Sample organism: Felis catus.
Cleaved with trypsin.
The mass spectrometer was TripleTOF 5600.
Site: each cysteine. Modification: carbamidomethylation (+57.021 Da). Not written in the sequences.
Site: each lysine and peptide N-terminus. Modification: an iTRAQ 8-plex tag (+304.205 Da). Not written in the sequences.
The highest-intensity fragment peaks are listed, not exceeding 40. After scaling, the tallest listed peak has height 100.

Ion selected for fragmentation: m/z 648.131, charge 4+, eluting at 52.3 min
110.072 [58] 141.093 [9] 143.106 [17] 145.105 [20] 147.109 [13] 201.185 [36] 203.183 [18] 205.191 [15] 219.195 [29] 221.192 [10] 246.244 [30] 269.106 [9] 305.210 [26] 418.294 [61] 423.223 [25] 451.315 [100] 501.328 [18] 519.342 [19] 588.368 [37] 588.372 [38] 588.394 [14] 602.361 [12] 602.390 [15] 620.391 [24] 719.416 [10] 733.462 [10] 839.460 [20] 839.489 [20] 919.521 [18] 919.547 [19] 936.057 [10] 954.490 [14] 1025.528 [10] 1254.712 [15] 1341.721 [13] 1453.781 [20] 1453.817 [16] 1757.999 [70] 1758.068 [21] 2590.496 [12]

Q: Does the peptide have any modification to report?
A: No modification to report.

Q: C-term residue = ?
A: Lysine (K).

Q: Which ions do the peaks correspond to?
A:
* 451.315 = y1
* 588.372 = y2
* 719.416 = y3
* 1254.712 = y8
* 418.294 = b1
* 519.342 = b2
* 620.391 = b3
* 733.462 = b4
* 919.547 = b6
* 1757.999 = b13
* 936.057 = b14++
* 501.328 = b2-H2O
* 269.106 = internal-MH
* 423.223 = internal-PPID
* 110.072 = imm H
* 305.210 = cleaved tag

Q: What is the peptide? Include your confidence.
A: LTTLADLFRPPIDLMHK
Posterior probability: 99%